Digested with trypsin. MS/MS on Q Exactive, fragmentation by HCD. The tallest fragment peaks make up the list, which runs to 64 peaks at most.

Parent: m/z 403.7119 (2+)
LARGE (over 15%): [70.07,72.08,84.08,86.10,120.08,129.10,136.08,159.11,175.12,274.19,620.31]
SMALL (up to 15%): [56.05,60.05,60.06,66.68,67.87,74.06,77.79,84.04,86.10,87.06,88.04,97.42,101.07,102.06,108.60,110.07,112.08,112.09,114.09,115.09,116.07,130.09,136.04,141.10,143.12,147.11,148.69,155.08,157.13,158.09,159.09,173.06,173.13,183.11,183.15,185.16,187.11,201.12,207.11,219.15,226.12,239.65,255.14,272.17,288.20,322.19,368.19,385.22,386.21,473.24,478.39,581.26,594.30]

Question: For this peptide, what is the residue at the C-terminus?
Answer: The residue is arginine (R).

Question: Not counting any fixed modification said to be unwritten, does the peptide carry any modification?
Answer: No modifications to list.

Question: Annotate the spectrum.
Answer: y1+ +R = 175.12, y2+ +P = 272.17, y3+ +N = 386.21, y4+ +S = 473.24, y5+ +F = 620.31, b2+ +SV = 187.11, y1-NH3+ = 158.09, y2-NH3+ = 255.14, a1+ = 60.05, a2+ = 159.11, Imm-P = 70.07, Imm-V = 72.08, Imm-N = 87.06, Imm-R-NH3 = 112.09, Imm-F = 120.08

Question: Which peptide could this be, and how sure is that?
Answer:
* SVFSNPR (95%)

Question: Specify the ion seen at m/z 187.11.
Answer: What appears at m/z 187.11 is b2+, namely the first 2 residues (SV), charge 1+.

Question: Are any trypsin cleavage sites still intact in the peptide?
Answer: Missed cleavages: none.

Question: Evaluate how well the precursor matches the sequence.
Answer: The calculated m/z equals 403.7114; accordingly, the error equals +1.2 ppm.

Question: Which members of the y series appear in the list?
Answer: y1, y2, y3, y4 and y5.